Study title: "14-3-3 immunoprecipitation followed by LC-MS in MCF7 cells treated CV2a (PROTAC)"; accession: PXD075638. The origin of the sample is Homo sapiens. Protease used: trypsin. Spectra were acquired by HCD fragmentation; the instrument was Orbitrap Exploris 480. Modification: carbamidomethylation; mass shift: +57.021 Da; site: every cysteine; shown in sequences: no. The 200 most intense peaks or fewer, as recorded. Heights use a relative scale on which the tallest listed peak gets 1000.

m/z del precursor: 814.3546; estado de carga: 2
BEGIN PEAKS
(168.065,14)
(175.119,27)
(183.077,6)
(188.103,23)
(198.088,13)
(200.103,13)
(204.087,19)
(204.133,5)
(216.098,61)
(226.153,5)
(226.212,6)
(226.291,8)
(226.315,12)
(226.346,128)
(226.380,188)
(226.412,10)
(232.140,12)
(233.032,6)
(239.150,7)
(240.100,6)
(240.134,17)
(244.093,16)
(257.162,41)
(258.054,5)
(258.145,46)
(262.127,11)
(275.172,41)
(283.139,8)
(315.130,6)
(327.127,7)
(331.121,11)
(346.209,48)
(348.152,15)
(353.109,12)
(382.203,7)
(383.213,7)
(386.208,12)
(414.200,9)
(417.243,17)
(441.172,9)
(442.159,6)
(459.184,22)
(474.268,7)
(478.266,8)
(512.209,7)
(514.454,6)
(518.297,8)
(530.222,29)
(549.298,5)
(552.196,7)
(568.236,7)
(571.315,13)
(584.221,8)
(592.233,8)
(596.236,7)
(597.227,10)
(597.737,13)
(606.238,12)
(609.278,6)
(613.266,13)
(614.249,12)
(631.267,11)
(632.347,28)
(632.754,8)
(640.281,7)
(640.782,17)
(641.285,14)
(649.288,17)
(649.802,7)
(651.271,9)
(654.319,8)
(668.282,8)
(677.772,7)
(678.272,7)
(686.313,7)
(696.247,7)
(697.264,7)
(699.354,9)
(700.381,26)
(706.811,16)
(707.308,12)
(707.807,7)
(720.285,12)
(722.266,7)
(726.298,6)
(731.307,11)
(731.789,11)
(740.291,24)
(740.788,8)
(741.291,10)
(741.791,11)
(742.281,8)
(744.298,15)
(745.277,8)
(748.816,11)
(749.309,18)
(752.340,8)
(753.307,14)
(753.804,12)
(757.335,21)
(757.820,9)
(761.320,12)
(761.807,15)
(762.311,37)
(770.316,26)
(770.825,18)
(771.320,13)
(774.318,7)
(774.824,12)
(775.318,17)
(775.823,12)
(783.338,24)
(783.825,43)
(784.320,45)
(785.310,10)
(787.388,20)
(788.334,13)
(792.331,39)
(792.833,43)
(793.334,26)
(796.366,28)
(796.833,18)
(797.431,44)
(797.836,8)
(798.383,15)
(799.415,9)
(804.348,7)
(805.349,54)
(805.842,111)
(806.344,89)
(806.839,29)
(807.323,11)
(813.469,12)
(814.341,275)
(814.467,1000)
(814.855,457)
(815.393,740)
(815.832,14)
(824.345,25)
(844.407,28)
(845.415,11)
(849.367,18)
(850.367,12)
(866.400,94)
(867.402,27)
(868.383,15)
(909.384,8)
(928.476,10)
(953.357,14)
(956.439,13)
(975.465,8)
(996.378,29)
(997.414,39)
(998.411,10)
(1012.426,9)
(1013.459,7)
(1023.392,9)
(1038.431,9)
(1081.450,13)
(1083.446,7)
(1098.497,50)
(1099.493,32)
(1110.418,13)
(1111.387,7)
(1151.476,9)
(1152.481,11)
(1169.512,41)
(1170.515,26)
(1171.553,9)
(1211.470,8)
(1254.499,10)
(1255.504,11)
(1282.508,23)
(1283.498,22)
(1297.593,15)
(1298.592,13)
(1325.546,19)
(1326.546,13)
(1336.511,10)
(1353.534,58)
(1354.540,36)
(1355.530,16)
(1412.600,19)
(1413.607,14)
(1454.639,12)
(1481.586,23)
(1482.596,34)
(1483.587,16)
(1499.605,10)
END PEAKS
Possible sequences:
#1 NTDQATMPDNTAAQK, carrying a sodium ion in place of a proton (+21.982 Da) at an undetermined site, probable
Source protein: Myosin-14 (MYH14, Q7Z406); Protein positions: 385-399; Organism: Homo sapiens; Precursor neutral mass: 1626.695 Da
Explained peaks: 188.103 [a2+], 198.088 [b2-H2O+], 200.103 [QA internal], 216.098 [b2+], 244.093 [DQ internal], 257.162 [y2-H2O+], 258.145 [y2-NH3+], 275.172 [y2+], 315.130 [DQA internal], 331.121 [b3+], 346.209 [y3+], 353.109 [D(na)NT internal], 417.243 [y4+], 441.172 [b4-H2O+], 442.159 [b4-NH3+], 459.184 [b4+], 512.209 [b5-H2O+], 518.297 [y5+], 530.222 [b5+], 592.233 [PD(na)NTAA internal], 613.266 [b6-H2O+], 614.249 [b6-NH3+], 631.267 [b6+], 632.347 [y6+], 640.281 [y12-H2O++], 640.782 [y12-NH3++], 641.285 [y12-NH3++ iso1], 649.288 [y12++], 706.811 [y13++], 707.308 [y13++ iso1], 707.807 [y13++ iso2], 744.298 [b7-H2O+], 745.277 [b7-NH3+], 748.816 [y14-NH3++], 757.335 [y14++], 762.311 [b7+], 805.349 [precursor-H2O++], 805.842 [precursor-NH3++], 806.344 [precursor-NH3++ iso1], 806.839 [precursor-NH3++ iso2], 849.367 [y8-NH3+], 850.367 [y8-NH3+ iso1], 866.400 [y8+], 867.402 [y8+ iso1], 996.378 [b9+], 1081.450 [y10-NH3+], 1098.497 [y10+], 1099.493 [y10+ iso1], 1110.418 [b10+], 1152.481 [y11-NH3+], 1169.512 [y11+], 1170.515 [y11+ iso1], 1211.470 [b11+], 1254.499 [a12+], 1255.504 [a12+ iso1], 1282.508 [b12+], 1297.593 [y12+], 1298.592 [y12+ iso1], 1325.546 [a13+], 1326.546 [a13+ iso1], 1336.511 [b13-NH3+], 1353.534 [b13+], 1354.540 [b13+ iso1], 1412.600 [y13+], 1413.607 [y13+ iso1], 1481.586 [b14+], 1482.596 [b14+ iso1], 1483.587 [b14+ iso2]